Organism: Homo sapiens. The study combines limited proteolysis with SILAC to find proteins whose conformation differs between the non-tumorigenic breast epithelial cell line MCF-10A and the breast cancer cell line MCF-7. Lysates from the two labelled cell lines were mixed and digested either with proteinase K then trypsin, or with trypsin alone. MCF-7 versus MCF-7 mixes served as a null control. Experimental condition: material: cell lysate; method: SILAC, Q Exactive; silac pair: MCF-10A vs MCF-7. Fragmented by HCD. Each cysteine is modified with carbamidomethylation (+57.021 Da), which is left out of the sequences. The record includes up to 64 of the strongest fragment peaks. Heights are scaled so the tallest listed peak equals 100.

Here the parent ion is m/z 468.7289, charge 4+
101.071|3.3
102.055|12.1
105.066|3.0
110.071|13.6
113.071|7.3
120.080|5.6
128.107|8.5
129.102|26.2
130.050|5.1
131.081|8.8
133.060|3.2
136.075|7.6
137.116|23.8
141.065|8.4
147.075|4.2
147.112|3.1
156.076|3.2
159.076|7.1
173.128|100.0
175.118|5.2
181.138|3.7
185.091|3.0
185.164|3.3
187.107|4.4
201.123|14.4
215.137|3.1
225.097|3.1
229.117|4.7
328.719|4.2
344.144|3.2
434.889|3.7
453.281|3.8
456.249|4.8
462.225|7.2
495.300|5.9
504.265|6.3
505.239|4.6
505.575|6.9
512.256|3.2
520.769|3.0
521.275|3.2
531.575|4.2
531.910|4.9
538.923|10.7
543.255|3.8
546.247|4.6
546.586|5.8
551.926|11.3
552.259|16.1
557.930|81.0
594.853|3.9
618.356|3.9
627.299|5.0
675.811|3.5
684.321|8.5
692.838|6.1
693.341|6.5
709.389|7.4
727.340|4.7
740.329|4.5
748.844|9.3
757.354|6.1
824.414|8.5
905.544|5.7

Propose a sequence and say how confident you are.
  SIGTENTEENRRFYR (firm)

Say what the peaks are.
102.055 [E immonium], 120.080 [F immonium], 131.081 [int. GT-28], 136.075 [Y immonium], 141.065 [int. GT-18], 159.076 [int. GT], 173.128 [a2], 175.118 [y1], 201.123 [b2], 456.249 [y6(2+)], 462.225 [y10(3+)], 505.239 [y11(3+)], 505.575 [y11(3+) iso1], 520.769 [y7(2+)], 521.275 [y7(2+) iso1], 538.923 [y12(3+)], 557.930 [y13(3+)], 627.299 [y9-17(2+)], 684.321 [y10-17(2+)], 692.838 [y10(2+)], 693.341 [y10(2+) iso1], 748.844 [y11-17(2+)], 757.354 [y11(2+)]